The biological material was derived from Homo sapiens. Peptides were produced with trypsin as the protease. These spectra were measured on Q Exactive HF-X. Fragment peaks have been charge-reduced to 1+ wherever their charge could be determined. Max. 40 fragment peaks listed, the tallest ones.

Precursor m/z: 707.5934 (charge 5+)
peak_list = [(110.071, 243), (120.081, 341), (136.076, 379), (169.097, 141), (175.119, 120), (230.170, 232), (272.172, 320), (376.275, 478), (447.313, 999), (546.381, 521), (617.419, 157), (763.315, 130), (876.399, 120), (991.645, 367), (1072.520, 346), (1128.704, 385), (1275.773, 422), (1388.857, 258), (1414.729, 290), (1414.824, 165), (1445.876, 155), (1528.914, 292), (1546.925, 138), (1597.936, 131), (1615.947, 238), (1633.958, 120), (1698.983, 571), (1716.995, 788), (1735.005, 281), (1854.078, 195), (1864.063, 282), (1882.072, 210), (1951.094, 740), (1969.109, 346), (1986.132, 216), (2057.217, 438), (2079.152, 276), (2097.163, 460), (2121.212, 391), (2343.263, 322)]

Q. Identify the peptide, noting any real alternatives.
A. (tmt)-GK(tmt)PIHHFLGTSTFSQYTVVDENAVAK(tmt) (confidence 99%)

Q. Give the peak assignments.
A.
376.28  y1
447.31  y2
546.38  y3
617.42  y4
991.65  b5
1128.70  b6
1275.77  b7
1388.86  b8
1445.88  b9
1546.93  b10
1633.96  b11
1735.01  b12
1882.07  b13
1969.11  b14
2097.16  b15
1528.91  b10-H2O
1615.95  b11-H2O
1717.00  b12-H2O
1864.06  b13-H2O
1951.09  b14-H2O
2079.15  b15-H2O
2343.26  b17-H2O
1854.08  a13
110.07  immonium H
120.08  immonium F
136.08  immonium Y
230.17  tag ion

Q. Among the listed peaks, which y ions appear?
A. y1, y2, y3 and y4.

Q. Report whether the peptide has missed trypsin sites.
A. The peptide contains none.

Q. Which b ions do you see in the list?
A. b5, b6, b7, b8, b9, b10, b11, b12, b13, b14 and b15.